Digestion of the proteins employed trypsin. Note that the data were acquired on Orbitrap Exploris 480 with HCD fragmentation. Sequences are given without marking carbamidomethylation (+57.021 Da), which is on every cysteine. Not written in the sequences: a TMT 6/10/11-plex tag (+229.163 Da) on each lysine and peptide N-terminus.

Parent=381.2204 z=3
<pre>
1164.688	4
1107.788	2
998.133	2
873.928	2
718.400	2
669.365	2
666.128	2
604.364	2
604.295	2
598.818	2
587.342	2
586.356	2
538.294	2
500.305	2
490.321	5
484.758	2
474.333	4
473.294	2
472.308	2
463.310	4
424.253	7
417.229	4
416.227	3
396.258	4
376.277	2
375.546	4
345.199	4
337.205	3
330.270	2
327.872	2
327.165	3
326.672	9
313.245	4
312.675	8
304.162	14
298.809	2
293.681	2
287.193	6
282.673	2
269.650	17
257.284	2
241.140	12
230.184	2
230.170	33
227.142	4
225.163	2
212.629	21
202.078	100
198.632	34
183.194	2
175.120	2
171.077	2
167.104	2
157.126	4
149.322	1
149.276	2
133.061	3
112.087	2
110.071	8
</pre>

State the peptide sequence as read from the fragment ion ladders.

The neutral mass of the precursor (m/z 381.2204, 3+) is 1140.639 Da.

y series, read from the C-terminus, beginning at water plus a proton (19.018):
y1 133.061: +114.043 = N
y2 490.321: +357.260 = K(+229.16)
y3 604.364: +114.043 = N
y(n) 718.400: +114.036 = possibly N, or G + G
Gap from the last y ion to MH+: 423.25 = a gap (could be G + H, after taking off the terminal +229.16, in either order)

Start at 1.007 (a proton) and follow the b series from the N-terminus:
b1 287.193: +286.186 = G with the terminal +229.16
b2 424.253: +137.060 = H
b(n) 538.294: +114.041 = possibly N, or G + G
Gap between the last b ion and the whole peptide (MH+, less water): 585.34 = a gap that this step does not resolve

So far the sequence reads GH<gap 114.041>NKN, with masses in place of the unread parts.

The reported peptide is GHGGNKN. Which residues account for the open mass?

- GG: calculated 114.043, observed 114.041
Its calculated mass is 1140.641 Da, and the precursor gives 1140.639.

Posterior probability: 99%
Assignments:
133.061 → y1 +N
490.321 → y2 +K
604.364 → y3 +N
718.400 → y5 +GG
287.193 → b1 +G
424.253 → b2 +H
212.629 → b2^2
241.140 → b3^2 +G
538.294 → b4 +G
269.650 → b4^2
326.672 → b5^2 +N
472.308 → y2-H2O
473.294 → y2-NH3
586.356 → y3-H2O
396.258 → a2
375.546 → parent-NH3^3
110.071 → imm(H)
230.170 → cleaved tag